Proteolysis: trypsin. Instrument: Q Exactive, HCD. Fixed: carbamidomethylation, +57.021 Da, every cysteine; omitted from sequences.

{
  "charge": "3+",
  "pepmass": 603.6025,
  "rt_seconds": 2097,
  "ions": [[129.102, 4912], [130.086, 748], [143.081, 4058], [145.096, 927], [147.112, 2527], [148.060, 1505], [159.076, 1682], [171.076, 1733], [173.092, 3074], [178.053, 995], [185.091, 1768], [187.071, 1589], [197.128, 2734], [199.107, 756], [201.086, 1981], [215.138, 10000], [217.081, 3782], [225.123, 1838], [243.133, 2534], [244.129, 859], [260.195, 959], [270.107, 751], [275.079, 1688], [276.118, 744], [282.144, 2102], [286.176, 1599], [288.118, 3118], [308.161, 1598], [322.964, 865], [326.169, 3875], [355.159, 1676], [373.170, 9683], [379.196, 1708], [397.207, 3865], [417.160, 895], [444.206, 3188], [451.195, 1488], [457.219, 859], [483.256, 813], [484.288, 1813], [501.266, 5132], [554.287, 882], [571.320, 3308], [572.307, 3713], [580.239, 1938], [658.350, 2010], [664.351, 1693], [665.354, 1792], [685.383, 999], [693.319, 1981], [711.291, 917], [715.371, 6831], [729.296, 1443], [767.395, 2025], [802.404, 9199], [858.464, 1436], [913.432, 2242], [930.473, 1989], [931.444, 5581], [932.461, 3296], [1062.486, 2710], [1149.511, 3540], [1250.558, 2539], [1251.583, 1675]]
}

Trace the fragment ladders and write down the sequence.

The precursor sits at m/z 603.6025 with charge 3+, so the neutral mass is 1807.786 Da.

y ladder, starting at 19.018 for water plus a proton, read from the C-terminus:
y1 147.112: +128.094 = K
y2 260.195: +113.083 = L/I
y4 484.288: +224.093 = a gap, perhaps H + S
y5 571.320: +87.032 = S
y6 658.350: +87.030 = S
y7 715.371: +57.021 = G
y8 802.404: +87.033 = S
y9 931.444: +129.040 = E
y10 1062.486: +131.042 = M
y11 1149.511: +87.025 = S
y12 1250.558: +101.047 = T
How far from the last y ion to MH+? 558.23 = unidentified residues

Beginning at a proton (1.007), read the b ions from the N-terminus:
b2 143.081: +142.074 = maybe A + A
b3 244.129: +101.048 = T

Across the two ladders, b 244.129 to the complement of y 1250.558: 315.11 = a gap, perhaps E + W

These singly charged ions give only part of the sequence: [142.074 Da]T[315.11 Da]TSMESGSS[224.093 Da]LK. L is written for L/I.

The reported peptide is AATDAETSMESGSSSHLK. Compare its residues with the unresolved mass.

142.074: AA, 142.074 by calculation
315.11: DAE, 315.107 by calculation
224.093: SH, 224.091 by calculation
The peptide's calculated mass is 1807.789 Da.

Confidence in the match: 0.99
Annotation:
y8	802.404
y7	715.371
y9	931.444
y1-H2O	129.102
b2	143.081
y11	1149.511
y5	571.320
int. ATD	288.118
y10	1062.486
y12	1250.558
y1	147.112
y9-H2O	913.432
y6	658.350
y4	484.288
b8-H2O	729.296
y2	260.195
int. TDAE	417.160
y5-NH3	554.287
b3	244.129
y9-H2O++	457.219
int. ATD-H2O	270.107
y1-NH3	130.086